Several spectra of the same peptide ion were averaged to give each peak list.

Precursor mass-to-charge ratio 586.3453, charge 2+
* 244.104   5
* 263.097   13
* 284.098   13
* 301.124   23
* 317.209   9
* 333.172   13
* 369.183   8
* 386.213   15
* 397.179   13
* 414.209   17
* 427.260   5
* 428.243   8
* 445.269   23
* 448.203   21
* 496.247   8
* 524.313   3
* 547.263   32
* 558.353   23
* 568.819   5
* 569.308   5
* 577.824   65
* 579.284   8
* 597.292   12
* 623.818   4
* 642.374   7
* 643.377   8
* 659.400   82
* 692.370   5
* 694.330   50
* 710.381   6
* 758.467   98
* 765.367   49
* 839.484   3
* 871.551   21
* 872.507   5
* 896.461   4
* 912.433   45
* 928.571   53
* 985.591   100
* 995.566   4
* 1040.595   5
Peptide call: WGGLVTLQGLK, 99%
Modified residues: none; Elemental formula: C55H90N14O14; Theoretical neutral mass: 1170.6761 Da; Backbone bonds with an ion: 7 of 10
Peak annotations:
ion	m/z
b2	244.104
b3	301.124
a4	386.213
b4	414.209
y4-H2O	427.260
y4-NH3	428.243
y4	445.269
y5	558.353
prec-NH3^2	577.824
y6-NH3	642.374
y6	659.400
y7	758.467
y8	871.551
y9	928.571
y10	985.591

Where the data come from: Derived from Zea mays. Peptides were fragmented with CID.